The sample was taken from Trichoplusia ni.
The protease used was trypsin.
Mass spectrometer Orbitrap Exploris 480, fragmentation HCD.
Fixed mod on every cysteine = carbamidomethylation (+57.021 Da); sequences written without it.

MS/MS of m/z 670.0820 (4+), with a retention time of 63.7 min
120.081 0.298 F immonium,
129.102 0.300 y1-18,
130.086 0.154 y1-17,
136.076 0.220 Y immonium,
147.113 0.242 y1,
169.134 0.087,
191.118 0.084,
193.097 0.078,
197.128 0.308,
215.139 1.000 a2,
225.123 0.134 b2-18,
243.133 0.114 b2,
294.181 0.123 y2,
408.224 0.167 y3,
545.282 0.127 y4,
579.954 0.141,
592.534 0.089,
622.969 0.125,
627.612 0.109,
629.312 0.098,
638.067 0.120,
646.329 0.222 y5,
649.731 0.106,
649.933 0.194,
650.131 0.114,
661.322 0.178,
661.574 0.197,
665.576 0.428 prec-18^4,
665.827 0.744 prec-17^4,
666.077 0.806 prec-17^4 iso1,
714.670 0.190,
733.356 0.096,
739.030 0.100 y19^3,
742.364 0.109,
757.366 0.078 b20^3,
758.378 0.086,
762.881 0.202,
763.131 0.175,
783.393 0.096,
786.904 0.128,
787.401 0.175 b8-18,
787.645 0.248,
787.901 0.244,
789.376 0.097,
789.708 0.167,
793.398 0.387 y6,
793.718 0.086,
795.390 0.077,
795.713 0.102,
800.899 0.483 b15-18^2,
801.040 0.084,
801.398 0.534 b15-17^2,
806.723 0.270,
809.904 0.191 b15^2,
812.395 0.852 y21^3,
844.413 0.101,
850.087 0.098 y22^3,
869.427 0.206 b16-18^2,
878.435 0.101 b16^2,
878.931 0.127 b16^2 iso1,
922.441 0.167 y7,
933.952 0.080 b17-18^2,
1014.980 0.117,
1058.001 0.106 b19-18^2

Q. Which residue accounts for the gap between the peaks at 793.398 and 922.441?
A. The observed gap, 129.043, agrees with the residue mass of glutamate (E), 129.043.

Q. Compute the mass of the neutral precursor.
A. That works out to 2676.299 Da: (m/z − 1.00728) × 4.

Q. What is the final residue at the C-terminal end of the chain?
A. It is lysine (K).

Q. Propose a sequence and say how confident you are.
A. ELGYAASLRRMPGSEHEFTHNFK 0.99

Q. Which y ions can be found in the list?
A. y1, y2, y3, y4, y5, y6, y7, y19, y21 and y22.

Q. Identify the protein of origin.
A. poly(A)-specific ribonuclease (LOC113496590, A0A7E5VTJ4), residues 432 to 454.

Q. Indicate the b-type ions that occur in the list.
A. b2, b15, b16 and b20.